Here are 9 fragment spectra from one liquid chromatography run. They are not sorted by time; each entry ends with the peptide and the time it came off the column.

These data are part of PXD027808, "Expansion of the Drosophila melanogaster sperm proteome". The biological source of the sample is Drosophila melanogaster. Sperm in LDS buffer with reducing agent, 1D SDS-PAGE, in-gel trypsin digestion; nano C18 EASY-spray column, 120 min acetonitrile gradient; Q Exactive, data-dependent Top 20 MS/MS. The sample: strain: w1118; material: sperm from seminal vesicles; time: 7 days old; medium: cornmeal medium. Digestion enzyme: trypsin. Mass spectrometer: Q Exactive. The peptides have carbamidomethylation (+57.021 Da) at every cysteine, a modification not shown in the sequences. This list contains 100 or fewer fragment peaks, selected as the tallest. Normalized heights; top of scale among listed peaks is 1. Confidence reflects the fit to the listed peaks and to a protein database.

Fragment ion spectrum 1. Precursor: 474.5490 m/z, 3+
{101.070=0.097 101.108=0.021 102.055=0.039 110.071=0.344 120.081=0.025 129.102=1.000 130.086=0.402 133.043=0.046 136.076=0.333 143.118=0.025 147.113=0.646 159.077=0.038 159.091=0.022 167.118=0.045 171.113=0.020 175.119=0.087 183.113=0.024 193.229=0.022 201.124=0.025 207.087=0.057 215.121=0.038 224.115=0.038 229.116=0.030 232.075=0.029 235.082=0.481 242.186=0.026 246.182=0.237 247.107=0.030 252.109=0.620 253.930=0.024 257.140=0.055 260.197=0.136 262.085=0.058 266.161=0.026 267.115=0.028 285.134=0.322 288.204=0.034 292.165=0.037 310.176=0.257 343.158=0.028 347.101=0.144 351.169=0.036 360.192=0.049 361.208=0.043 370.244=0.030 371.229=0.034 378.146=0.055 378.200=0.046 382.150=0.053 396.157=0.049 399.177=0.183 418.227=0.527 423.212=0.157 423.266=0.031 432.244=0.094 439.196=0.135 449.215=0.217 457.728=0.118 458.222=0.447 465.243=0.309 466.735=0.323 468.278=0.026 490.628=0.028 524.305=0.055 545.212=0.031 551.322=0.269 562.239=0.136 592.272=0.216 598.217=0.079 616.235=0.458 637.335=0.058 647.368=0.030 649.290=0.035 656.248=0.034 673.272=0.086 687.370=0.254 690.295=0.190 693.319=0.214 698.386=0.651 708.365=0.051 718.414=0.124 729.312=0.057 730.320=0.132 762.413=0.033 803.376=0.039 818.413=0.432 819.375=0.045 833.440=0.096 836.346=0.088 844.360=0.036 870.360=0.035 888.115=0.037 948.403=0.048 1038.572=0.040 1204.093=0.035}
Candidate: FHTDDITCADVK
Confidence: 99%
Ion assignments:
ion	m/z
y1	147.113
y2	246.182
y3	361.208
y4	432.244
y5	592.272
y6	693.319
b2	285.134
b5	616.235
b6	729.312
y1-H2O	129.102
y1-NH3	130.086
b5-H2O	598.217
a2	257.140
internal CAD	347.101
imm(K)	101.108
imm(H)	110.071
imm(F)	120.081
imm(C(cam))	133.043
Likely also present: NHFYQLK (2+), giving b2 252.109, y2 260.197, b3 399.177, b4 562.239, b5 690.295, y5 698.386, b6 803.376
Elution time: 44.3 minutes

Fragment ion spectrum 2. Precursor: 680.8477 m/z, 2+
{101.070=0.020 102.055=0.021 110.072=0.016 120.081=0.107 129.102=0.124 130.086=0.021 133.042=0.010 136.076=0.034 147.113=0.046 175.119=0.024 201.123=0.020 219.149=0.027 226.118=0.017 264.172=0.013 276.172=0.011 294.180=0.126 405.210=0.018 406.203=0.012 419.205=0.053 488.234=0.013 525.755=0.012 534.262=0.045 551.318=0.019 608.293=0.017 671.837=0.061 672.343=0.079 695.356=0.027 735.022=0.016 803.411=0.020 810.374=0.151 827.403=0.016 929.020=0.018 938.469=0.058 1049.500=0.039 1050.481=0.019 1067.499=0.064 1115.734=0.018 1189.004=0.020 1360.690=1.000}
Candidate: RFDYIDKEFK
Confidence: 99%
Ion assignments:
ion	m/z
y1	147.113
y2	294.180
y4	551.318
b3	419.205
b5	695.356
b6	810.374
b7	938.469
b8	1067.499
b8 2+	534.262
y1-H2O	129.102
y1-NH3	130.086
y2-H2O	276.172
y3-H2O	405.210
y3-NH3	406.203
b8-H2O	1049.500
b8-NH3	1050.481
b8-NH3 2+	525.755
p-H2O 2+	671.837
p-NH3 2+	672.343
p	1360.690
imm(E)	102.055
imm(F)	120.081
imm(Y)	136.076
Elution time: 58.4 minutes

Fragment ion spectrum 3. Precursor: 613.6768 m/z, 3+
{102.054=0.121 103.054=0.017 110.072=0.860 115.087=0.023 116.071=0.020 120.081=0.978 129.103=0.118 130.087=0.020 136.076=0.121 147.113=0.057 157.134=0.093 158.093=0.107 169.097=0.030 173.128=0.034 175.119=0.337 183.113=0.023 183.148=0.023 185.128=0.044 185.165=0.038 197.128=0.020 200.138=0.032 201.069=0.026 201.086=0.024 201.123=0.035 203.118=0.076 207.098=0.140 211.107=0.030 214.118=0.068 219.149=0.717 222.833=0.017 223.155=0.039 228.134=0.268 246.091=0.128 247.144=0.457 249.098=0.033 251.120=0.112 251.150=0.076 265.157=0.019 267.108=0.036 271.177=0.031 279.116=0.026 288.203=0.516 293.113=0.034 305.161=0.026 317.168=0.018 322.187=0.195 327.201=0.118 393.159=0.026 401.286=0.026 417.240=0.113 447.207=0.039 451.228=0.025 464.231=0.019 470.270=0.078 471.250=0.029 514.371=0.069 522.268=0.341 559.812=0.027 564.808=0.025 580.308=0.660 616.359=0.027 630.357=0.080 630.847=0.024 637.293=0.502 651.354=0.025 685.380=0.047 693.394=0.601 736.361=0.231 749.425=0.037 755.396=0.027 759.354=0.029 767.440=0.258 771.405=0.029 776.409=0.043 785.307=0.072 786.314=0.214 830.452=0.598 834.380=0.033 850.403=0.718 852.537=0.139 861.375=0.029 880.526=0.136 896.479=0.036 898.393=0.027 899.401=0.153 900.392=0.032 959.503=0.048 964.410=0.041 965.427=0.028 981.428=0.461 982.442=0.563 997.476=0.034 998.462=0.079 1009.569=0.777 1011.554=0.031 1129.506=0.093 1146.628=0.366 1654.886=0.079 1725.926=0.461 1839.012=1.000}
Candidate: IAERPISIEHLYEIR
Confidence: 99%
Ion assignments:
ion	m/z
y1	175.119
y2	288.203
y3	417.240
y4	580.308
y5	693.394
y6	830.452
y7	959.503
y11 2+	685.380
y13	1654.886
y14	1725.926
b2	185.128
b4	470.270
b7	767.440
b8	880.526
b9	1009.569
b10	1146.628
b11 2+	630.357
b13 2+	776.409
y1-NH3	158.093
y2-NH3	271.177
y7-H2O 2+	471.250
b7-H2O	749.425
b10-H2O 2+	564.808
a2	157.134
p	1839.012
internal IS-CO	173.128
internal IS-H2O	183.113
internal AE	201.086
internal IS	201.123
internal HL-CO	223.155
internal EH-H2O	249.098
internal HL	251.150
internal EH	267.108
internal YE	293.113
imm(E)	102.054
imm(H)	110.072
imm(Y)	136.076
Likely also present: VFMNVDAEFR (2+), giving b2 247.144, y2 322.187, y3 451.228, y4 522.268, y5 637.293, y6 736.361, y7 850.403
Elution time: 67.1 minutes

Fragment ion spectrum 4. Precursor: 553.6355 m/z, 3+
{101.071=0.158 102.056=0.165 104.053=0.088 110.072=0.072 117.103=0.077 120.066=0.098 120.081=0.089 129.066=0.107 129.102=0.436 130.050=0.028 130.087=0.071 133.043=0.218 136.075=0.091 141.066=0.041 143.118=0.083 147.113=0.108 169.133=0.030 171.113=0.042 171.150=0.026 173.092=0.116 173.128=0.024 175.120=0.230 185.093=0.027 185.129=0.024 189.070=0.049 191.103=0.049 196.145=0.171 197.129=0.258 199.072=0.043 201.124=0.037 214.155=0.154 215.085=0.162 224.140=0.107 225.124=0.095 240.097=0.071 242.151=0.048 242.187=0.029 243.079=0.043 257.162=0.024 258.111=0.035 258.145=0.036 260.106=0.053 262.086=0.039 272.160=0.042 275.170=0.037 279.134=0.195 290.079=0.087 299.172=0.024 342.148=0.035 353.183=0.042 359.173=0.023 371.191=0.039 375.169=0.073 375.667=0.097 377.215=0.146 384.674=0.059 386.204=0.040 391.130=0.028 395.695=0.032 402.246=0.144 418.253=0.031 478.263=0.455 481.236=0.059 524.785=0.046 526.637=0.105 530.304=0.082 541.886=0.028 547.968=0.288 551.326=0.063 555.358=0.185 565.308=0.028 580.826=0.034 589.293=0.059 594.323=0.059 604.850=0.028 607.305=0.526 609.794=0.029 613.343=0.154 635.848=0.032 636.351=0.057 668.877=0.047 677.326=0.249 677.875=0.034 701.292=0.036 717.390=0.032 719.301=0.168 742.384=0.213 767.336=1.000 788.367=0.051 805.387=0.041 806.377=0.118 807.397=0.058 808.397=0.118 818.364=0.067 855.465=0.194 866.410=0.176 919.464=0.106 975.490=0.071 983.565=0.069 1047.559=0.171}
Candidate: QLEQIKLEM(ox)QNIR
Confidence: 99%
Ion assignments:
ion	m/z
y1	175.120
y3	402.246
y4	530.304
y6	806.377
y7	919.464
y8	1047.559
y9 2+	580.826
b2	242.151
b3	371.191
b9 2+	565.308
y5-CH4SO	613.343
y6-CH4SO	742.384
y6-H2O	788.367
y7-CH4SO	855.465
y8-CH4SO	983.565
y10-H2O 2+	635.848
y10-NH3 2+	636.351
b2-H2O	224.140
b2-NH3	225.124
b3-H2O	353.183
b4-H2O	481.236
b5-H2O	594.323
b7-H2O 2+	418.253
a1	101.071
a2	214.155
p-NH3 3+	547.968
imm(E)	102.056
imm(M)	104.053
Elution time: 51.8 minutes

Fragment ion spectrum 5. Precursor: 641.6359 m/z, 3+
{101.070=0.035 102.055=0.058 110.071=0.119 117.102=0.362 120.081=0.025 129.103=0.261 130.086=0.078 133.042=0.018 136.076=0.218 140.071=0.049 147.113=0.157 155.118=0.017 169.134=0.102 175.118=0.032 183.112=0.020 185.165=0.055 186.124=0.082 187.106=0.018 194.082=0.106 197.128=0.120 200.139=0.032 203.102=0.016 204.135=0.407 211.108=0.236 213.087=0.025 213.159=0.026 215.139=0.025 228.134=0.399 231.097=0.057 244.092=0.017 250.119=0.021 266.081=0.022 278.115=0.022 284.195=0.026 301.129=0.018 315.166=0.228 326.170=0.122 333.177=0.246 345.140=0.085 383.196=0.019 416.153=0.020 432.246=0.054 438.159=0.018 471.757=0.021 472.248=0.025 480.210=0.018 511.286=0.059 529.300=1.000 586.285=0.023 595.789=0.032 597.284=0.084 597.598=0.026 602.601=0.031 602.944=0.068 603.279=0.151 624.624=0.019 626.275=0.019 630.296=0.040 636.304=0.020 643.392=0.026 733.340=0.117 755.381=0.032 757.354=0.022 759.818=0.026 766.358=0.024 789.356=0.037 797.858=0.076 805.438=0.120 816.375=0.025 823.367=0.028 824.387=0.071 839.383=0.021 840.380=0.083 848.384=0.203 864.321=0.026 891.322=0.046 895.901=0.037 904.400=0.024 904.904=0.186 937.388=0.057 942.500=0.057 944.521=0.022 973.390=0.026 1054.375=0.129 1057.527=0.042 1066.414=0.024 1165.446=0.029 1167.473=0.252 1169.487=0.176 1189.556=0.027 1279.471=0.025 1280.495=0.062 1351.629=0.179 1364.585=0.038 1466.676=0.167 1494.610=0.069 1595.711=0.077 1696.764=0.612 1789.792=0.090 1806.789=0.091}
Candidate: VQTENYMDHYIPVEGK
Confidence: 99%
Ion assignments:
ion	m/z
y1	147.113
y2	204.135
y3	333.177
y4	432.246
y5	529.300
y7	805.438
y8	942.500
y8 2+	471.757
y9	1057.527
y11	1351.629
y12 2+	733.340
y13 2+	797.858
y14 2+	848.384
b2	228.134
y1-H2O	129.103
y1-NH3	130.086
y2-H2O	186.124
y2-NH3	187.106
y3-H2O	315.166
y5-H2O	511.286
y10-NH3 2+	586.285
y13-NH3 2+	789.356
y14-H2O 2+	839.383
y15-NH3	1806.789
b2-NH3	211.108
a2	200.139
internal PV-CO	169.134
internal PV	197.128
internal TE-CO	203.102
internal TE-H2O	213.087
internal TE	231.097
internal EN	244.092
internal NY-CO	250.119
internal NY	278.115
internal HY	301.129
internal PVE	326.170
internal TEN	345.140
internal DHY	416.153
imm(Q)	101.070
imm(E)	102.055
imm(H)	110.071
imm(Y)	136.076
Elution time: 58.1 minutes

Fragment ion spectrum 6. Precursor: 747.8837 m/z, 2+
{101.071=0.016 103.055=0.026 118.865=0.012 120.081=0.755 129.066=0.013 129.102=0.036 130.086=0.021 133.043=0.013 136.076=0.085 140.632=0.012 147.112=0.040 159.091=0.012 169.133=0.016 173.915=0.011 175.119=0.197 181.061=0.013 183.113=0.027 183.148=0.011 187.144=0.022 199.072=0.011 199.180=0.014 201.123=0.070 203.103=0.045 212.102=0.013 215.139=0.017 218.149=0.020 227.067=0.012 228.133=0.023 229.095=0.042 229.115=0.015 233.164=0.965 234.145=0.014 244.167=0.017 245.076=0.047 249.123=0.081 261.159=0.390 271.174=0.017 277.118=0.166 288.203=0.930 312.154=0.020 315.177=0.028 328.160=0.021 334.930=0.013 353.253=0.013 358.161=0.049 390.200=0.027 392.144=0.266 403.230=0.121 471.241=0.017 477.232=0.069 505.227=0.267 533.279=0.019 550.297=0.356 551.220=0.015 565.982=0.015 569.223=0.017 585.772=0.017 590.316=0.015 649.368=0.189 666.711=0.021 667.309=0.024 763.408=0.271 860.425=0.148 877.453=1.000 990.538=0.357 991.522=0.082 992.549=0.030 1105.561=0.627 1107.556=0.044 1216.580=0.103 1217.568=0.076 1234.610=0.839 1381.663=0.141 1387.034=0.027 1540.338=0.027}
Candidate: IFEDINNVFDLR
Confidence: 99%
Ion assignments:
ion	m/z
y1	175.119
y2	288.203
y3	403.230
y4	550.297
y5	649.368
y6	763.408
y7	877.453
y8	990.538
y9	1105.561
y10	1234.610
y11	1381.663
b2	261.159
b3	390.200
b4	505.227
y2-NH3	271.174
y4-NH3	533.279
y7-NH3	860.425
y10-H2O	1216.580
y10-NH3	1217.568
a2	233.164
a4	477.232
internal ED-H2O	227.067
internal IN	228.133
internal NN	229.095
internal ED	245.076
internal FE-CO	249.123
internal FE	277.118
internal NNV	328.160
internal EDI	358.161
internal FED	392.144
imm(F)	120.081
Elution time: 85.7 minutes

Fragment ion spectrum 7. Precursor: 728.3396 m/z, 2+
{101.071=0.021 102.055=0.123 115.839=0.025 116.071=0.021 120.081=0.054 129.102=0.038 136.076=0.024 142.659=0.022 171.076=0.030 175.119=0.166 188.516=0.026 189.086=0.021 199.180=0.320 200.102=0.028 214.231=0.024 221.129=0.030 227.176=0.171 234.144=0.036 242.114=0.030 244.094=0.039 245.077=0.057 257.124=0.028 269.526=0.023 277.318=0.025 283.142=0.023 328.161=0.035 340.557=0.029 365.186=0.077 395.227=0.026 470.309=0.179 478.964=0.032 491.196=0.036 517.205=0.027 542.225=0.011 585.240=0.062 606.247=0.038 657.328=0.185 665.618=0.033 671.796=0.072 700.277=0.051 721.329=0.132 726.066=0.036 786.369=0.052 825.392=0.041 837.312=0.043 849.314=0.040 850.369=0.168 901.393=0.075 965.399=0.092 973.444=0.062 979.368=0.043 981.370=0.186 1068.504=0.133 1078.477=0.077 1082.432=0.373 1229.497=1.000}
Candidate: IIFTGSHDYSCR
Confidence: 99%
Ion assignments:
ion	m/z
y1	175.119
y4	585.240
y5	700.277
y8	981.370
y8 2+	491.196
y9	1082.432
y10	1229.497
y11 2+	671.796
b2	227.176
y10-H2O 2+	606.247
a2	199.180
imm(F)	120.081
imm(Y)	136.076
Elution time: 49.6 minutes

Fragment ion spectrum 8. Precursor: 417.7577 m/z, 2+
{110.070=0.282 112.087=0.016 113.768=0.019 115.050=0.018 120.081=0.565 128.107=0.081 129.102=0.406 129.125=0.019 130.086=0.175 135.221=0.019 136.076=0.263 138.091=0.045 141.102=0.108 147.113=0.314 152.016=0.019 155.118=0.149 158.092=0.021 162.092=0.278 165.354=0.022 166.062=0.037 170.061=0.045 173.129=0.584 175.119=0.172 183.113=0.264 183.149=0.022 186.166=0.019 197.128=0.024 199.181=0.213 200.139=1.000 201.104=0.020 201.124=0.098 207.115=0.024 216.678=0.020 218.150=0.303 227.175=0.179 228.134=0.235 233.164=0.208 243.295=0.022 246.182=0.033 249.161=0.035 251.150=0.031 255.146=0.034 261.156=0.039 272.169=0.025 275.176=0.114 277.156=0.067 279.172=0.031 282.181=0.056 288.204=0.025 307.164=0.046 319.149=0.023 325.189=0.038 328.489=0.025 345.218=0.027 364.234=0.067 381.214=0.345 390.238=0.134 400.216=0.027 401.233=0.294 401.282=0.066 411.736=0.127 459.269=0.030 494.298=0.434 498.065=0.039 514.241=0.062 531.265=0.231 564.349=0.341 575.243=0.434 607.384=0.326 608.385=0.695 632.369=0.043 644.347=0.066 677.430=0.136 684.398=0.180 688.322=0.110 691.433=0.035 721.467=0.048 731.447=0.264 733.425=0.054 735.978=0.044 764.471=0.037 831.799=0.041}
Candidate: NLLLYAK
Confidence: 98%
Ion assignments:
ion	m/z
y1	147.113
y2	218.150
y3	381.214
y4	494.298
y5	607.384
b2	228.134
y1-H2O	129.102
y1-NH3	130.086
y2-NH3	201.124
a2	200.139
internal LLY	390.238
imm(Y)	136.076
Elution time: 55.9 minutes

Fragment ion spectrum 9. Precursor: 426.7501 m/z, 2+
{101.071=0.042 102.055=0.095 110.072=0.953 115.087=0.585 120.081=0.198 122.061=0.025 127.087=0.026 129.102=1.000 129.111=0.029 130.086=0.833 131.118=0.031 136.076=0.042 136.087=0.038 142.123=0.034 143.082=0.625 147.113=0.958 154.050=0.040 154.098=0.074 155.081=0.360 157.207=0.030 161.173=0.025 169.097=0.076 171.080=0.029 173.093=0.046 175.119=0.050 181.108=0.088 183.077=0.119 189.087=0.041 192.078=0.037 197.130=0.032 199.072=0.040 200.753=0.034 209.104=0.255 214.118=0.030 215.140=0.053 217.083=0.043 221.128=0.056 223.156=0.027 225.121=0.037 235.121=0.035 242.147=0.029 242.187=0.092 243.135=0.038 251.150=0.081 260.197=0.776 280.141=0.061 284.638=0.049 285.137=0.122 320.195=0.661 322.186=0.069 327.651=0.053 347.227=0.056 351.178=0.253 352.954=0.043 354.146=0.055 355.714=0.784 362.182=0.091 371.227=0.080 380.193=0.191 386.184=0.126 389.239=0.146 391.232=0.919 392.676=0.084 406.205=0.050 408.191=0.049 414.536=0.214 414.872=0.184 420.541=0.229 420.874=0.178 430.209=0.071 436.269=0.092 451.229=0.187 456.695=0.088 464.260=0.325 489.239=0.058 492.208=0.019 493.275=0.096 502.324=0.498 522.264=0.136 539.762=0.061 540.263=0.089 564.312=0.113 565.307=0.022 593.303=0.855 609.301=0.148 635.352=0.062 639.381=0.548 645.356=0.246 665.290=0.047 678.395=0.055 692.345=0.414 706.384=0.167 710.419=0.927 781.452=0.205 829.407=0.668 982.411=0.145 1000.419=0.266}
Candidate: AAAHLELK
Confidence: 99%
Ion assignments:
ion	m/z
y1	147.113
y2	260.197
y3	389.239
y4	502.324
y5	639.381
y5 2+	320.195
y6	710.419
y6 2+	355.714
y7	781.452
y7 2+	391.232
b2	143.082
b3	214.118
b4	351.178
b5	464.260
b6	593.303
b7	706.384
y1-H2O	129.102
y1-NH3	130.086
y2-H2O	242.187
y3-H2O	371.227
a2	115.087
a5	436.269
a6	565.307
a7	678.395
internal AH-CO	181.108
internal AH	209.104
internal LE-CO	215.140
internal HL-CO	223.156
internal LE-H2O	225.121
internal LE	243.135
internal HL	251.150
internal AAH	280.141
internal AHL	322.186
internal HLE-H2O	362.182
internal HLE	380.193
internal AHLE	451.229
internal HLEL	493.275
imm(E)	102.055
imm(H)	110.072
Elution time: 34.3 minutes